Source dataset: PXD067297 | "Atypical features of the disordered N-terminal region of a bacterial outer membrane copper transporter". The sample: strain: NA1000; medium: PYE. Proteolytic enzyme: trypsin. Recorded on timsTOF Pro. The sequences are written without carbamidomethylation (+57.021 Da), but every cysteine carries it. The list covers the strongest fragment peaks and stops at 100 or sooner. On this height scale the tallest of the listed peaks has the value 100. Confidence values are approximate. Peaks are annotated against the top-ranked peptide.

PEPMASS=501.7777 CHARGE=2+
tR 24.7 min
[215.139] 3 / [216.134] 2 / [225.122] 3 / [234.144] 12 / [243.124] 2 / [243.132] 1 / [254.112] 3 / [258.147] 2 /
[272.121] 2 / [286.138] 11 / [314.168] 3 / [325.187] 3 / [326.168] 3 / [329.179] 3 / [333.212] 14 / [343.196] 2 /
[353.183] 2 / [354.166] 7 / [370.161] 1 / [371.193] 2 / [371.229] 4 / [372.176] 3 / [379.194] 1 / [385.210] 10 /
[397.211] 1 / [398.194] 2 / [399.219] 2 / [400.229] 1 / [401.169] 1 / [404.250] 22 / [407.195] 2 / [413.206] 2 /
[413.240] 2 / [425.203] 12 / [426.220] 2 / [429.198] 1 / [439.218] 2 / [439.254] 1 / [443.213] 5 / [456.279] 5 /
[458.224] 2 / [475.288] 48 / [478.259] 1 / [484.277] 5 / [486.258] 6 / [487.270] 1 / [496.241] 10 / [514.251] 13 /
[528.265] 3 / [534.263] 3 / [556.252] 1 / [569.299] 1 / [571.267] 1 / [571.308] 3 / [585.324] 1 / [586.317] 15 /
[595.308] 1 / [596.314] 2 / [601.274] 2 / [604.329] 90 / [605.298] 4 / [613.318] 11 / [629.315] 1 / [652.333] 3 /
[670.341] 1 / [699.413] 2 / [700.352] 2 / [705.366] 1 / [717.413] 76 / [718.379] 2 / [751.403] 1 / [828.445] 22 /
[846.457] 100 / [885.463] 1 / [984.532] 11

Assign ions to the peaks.
846.457 (y8), 604.329 (y6), 717.413 (y7), 475.288 (y5), 828.445 (y8-H2O), 404.250 (y4), 586.317 (y6-H2O), 333.212 (y3), 234.144 (y2), 286.138 (b3), 385.210 (int. LEAA), 354.166 (int. ELE-H2O), 443.213 (int. ELEA), 371.229 (a4), 225.122 (int. EL-H2O), 314.168 (int. LEA), 652.333 (b7-H2O), 329.179 (int. AAVS), 215.139 (int. EL-CO), 528.265 (b5), 372.176 (int. ELE), 399.219 (b4), 258.147 (a3), 216.134 (y2-H2O), 371.193 (int. EAAV), 670.341 (b7), 751.403 (b8-H2O), 243.132 (int. EL)

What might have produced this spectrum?
GVELEAAVSK
Probability correct: 99%
Other candidates: none in contention

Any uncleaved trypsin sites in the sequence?
It has none.

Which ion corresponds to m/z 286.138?
The signal at m/z 286.138 is annotated b3: the first 3 residues (GVE), charge 1+.